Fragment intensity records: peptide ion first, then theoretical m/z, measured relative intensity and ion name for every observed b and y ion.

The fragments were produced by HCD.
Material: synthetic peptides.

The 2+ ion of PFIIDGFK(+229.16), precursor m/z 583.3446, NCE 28
```text
245.128 / 100 (b(2))
358.213 / 88 (b(3))
376.276 / 24 (y(1))
404.742 / 2 (y(5)^2)
461.284 / 4 (y(6)^2)
471.297 / 18 (b(4))
523.344 / 15 (y(2))
534.818 / 4 (y(7)^2)
580.366 / 71 (y(3))
586.324 / 27 (b(5))
643.345 / 2 (b(6))
695.393 / 95 (y(4))
808.477 / 70 (y(5))
921.561 / 32 (y(6))
1068.629 / 4 (y(7))
```

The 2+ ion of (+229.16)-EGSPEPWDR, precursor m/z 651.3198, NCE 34
```text
175.119 / 79 (y(1))
290.146 / 5 (y(2))
359.213 / 22 (b(1))
416.234 / 7 (b(2))
503.266 / 32 (b(3))
573.278 / 81 (y(4))
729.362 / 100 (b(5))
799.373 / 15 (y(6))
826.414 / 3 (b(6))
886.405 / 3 (y(7))
943.427 / 19 (y(8))
1012.494 / 5 (b(7))
1127.521 / 35 (b(8))
```

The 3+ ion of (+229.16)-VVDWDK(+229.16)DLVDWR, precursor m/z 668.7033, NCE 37
```text
175.119 / 9 (y(1))
329.239 / 9 (b(1))
361.198 / 100 (y(2))
428.307 / 4 (b(2))
476.225 / 1 (y(3))
543.334 / 16 (b(3))
580.835 / 7 (y(7)^2)
601.353 / 2 (b(6)^2)
658.866 / 20 (b(7)^2)
688.378 / 5 (y(5))
715.408 / 7 (b(8)^2)
731.388 / 7 (y(9)^2)
764.942 / 4 (b(9)^2)
788.901 / 1 (y(10)^2)
822.456 / 49 (b(10)^2)
838.436 / 2 (y(11)^2)
844.440 / 7 (b(5))
915.496 / 3 (b(11)^2)
```

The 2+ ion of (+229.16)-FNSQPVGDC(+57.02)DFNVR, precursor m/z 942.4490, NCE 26
```text
175.119 / 30 (y(1))
274.187 / 5 (y(2))
377.239 / 30 (b(1))
388.230 / 5 (y(3))
491.282 / 23 (b(2))
535.299 / 81 (y(4))
578.314 / 23 (b(3))
589.767 / 2 (y(10)^2)
650.326 / 4 (y(5))
706.372 / 100 (b(4))
803.425 / 4 (b(5))
810.356 / 66 (y(6))
902.493 / 33 (b(6))
925.383 / 6 (y(7))
959.515 / 6 (b(7))
982.405 / 18 (y(8))
1074.542 / 48 (b(8))
1081.473 / 5 (y(9))
1178.526 / 76 (y(10))
1306.584 / 6 (y(11))
1349.599 / 36 (b(10))
1393.616 / 12 (y(12))
1496.668 / 4 (b(11))
1507.659 / 16 (y(13))
1610.711 / 4 (b(12))
1709.779 / 6 (b(13))
```

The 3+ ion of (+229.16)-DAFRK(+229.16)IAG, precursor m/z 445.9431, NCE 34
```text
147.076 / 10 (y(2))
260.160 / 2 (y(3))
345.197 / 43 (b(1))
360.206 / 13 (b(4)^2)
387.263 / 3 (y(5)^2)
416.234 / 29 (b(2))
460.798 / 5 (y(6)^2)
496.316 / 100 (y(7)^2)
538.834 / 2 (b(5)^2)
563.303 / 12 (b(3))
617.418 / 10 (y(4))
719.404 / 3 (b(4))
```

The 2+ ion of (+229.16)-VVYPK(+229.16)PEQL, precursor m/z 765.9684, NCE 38
```text
260.160 / 7 (y(2))
329.239 / 100 (b(1))
428.307 / 91 (b(2))
470.787 / 1 (y(6)^2)
486.256 / 24 (y(4))
523.344 / 46 (b(5)^2)
552.319 / 3 (y(7)^2)
591.370 / 66 (b(3))
636.392 / 36 (b(7)^2)
688.423 / 3 (b(4))
700.421 / 18 (b(8)^2)
843.514 / 9 (y(5))
940.567 / 67 (y(6))
1045.681 / 4 (b(5))
1103.630 / 26 (y(7))
1202.698 / 14 (y(8))
```

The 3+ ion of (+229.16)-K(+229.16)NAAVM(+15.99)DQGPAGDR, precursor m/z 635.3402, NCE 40
```text
175.119 / 65 (y(1))
258.132 / 3 (y(5)^2)
290.146 / 3 (y(2))
294.218 / 9 (b(1)^2)
347.167 / 7 (y(3))
351.239 / 26 (b(2)^2)
386.758 / 62 (b(3)^2)
418.204 / 5 (y(4))
422.276 / 100 (b(4)^2)
471.810 / 48 (b(5)^2)
515.257 / 18 (y(5))
545.328 / 7 (b(6)^2)
572.279 / 33 (y(6))
587.428 / 5 (b(1))
602.842 / 12 (b(7)^2)
666.871 / 3 (b(8)^2)
695.382 / 7 (b(9)^2)
700.337 / 73 (y(7))
701.471 / 6 (b(2))
772.508 / 8 (b(3))
815.364 / 23 (y(8))
942.614 / 8 (b(5))
962.400 / 3 (y(9))
1061.468 / 1 (y(10))
```

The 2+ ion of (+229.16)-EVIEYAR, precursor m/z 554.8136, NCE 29
```text
175.119 / 62 (y(1))
246.156 / 3 (y(2))
359.213 / 26 (b(1))
409.219 / 61 (y(3))
458.281 / 21 (b(2))
538.262 / 7 (y(4))
571.365 / 26 (b(3))
651.346 / 14 (y(5))
700.408 / 100 (b(4))
750.414 / 28 (y(6))
863.471 / 43 (b(5))
934.508 / 41 (b(6))
```

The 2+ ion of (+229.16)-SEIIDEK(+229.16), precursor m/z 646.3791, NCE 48
```text
317.202 / 31 (b(1))
376.276 / 25 (y(1))
446.245 / 100 (b(2))
505.318 / 24 (y(2))
559.329 / 26 (b(3))
620.345 / 8 (y(3))
672.413 / 4 (b(4))
733.429 / 3 (y(4))
787.440 / 11 (b(5))
```

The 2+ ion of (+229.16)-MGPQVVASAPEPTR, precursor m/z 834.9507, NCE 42
```text
175.119 / 71 (y(1))
276.167 / 5 (y(2))
361.211 / 72 (b(1))
373.219 / 100 (y(3))
418.232 / 48 (b(2))
464.248 / 3 (y(9)^2)
502.262 / 2 (y(4))
515.285 / 5 (b(3))
599.315 / 22 (y(5))
643.344 / 54 (b(4))
670.352 / 10 (y(6))
742.412 / 37 (b(5))
757.384 / 9 (y(7))
828.421 / 12 (y(8))
841.480 / 17 (b(6))
912.517 / 10 (b(7))
927.489 / 12 (y(9))
999.549 / 8 (b(8))
1026.558 / 6 (y(10))
1070.587 / 2 (b(9))
1154.616 / 1 (y(11))
1251.669 / 5 (y(12))
1308.691 / 8 (y(13))
```

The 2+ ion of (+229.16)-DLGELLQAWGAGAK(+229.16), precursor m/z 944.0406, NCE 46
```text
345.197 / 78 (b(1))
376.276 / 25 (y(1))
447.313 / 9 (y(2))
458.281 / 20 (b(2))
504.334 / 18 (y(3))
515.303 / 35 (b(3))
575.371 / 9 (y(4))
632.393 / 18 (y(5))
644.345 / 100 (b(4))
757.429 / 41 (b(5))
818.472 / 8 (y(6))
870.513 / 16 (b(6))
889.509 / 5 (y(7))
998.572 / 10 (b(7))
1017.568 / 1 (y(8))
1069.609 / 3 (b(8))
```